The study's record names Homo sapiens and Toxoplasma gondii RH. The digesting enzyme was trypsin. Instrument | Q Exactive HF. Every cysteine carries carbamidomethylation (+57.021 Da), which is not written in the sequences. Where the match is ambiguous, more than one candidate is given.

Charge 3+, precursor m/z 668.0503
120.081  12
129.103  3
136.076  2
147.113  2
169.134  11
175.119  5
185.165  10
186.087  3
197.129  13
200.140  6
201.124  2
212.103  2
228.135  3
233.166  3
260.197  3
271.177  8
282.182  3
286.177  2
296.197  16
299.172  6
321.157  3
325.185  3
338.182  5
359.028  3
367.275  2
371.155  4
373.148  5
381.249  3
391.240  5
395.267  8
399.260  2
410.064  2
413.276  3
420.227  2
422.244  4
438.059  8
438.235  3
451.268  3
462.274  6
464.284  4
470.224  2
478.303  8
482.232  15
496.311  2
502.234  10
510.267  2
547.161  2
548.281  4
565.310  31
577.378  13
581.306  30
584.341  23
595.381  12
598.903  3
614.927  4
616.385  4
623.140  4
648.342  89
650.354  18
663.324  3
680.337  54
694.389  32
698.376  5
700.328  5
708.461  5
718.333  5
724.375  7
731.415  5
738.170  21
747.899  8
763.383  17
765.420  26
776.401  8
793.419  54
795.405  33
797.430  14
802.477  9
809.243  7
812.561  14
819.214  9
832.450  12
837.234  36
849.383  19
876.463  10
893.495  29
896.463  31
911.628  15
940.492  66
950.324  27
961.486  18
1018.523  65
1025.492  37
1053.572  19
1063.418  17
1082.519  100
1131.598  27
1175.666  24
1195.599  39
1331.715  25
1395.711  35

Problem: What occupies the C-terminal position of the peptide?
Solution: K = lysine.

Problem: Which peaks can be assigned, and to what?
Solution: 120.081 = imm F; 129.103 = y1-H2O; 147.113 = y1; 185.165 = a2; 286.177 = int(VVS); 296.197 = int(VPV); 395.267 = int(VPVV); 399.260 = int(VVSL); 413.276 = int(VSLL); 422.244 = y3; 502.234 = int(PEM(ox)K); 584.341 = y5-CH4SO; 595.381 = int(PVVVSL); 648.342 = y5; 698.376 = y12(2+); 747.899 = y13(2+); 795.405 = y6; 797.430 = y14(2+); 896.463 = y7; 1018.523 = y9-CH4SO; 1025.492 = y8; 1082.519 = y9; 1131.598 = y10-CH4SO; 1195.599 = y10; 1331.715 = y12-CH4SO; 1395.711 = y12

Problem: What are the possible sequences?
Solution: LVPVVVSLLGETFPEM(ox)KK
P(correct): 0.99

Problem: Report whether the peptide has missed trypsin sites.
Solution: The enzyme failed to cut after K17, giving a count of 1.

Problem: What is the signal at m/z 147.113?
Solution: The ion at m/z 147.113 is y1, corresponding to the last residue (K), charge 1+.

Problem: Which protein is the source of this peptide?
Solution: Alanine--tRNA ligase (TGVEG_219540, V4Z4M5, Toxoplasma gondii), residues 612 to 629; number of other genes with the same peptide: 1.